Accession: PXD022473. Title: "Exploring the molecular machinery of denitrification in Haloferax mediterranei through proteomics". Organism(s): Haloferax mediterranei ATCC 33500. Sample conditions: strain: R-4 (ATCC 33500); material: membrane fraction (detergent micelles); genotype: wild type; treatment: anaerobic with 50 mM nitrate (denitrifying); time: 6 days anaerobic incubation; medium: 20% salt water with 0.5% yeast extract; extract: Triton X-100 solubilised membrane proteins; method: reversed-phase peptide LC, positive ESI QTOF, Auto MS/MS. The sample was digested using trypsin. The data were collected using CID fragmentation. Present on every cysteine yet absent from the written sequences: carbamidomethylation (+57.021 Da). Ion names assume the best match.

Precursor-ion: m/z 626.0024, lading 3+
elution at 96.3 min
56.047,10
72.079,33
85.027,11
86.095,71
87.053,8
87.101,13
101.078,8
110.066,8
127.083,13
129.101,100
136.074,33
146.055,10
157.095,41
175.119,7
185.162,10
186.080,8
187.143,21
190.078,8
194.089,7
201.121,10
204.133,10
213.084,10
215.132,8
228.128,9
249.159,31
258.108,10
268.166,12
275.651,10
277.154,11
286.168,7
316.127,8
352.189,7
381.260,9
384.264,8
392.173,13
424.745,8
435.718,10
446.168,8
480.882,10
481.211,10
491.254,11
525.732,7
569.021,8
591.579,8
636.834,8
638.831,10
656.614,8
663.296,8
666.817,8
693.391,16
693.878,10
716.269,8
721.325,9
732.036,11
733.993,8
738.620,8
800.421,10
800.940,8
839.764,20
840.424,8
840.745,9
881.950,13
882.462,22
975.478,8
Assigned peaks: 72.079: imm V, 86.095: imm L/I, 136.074: imm Y, 175.119: y(1), 249.159: a(2), 277.154: b(2), 384.264: y(3)-NH3, 491.254: b(4), 636.834: y(10)(2+), 693.391: y(11)(2+), 800.421: y(13)(2+), 881.950: y(14)(2+)
Call: IYDVLNSLEQYHLIR, probability 90%
Modified residues: none | Matched intensity: 29% | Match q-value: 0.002 | Protein match: Transcription regulator (HFX_2358, I3R735) | Neutral mass: 1874.985 Da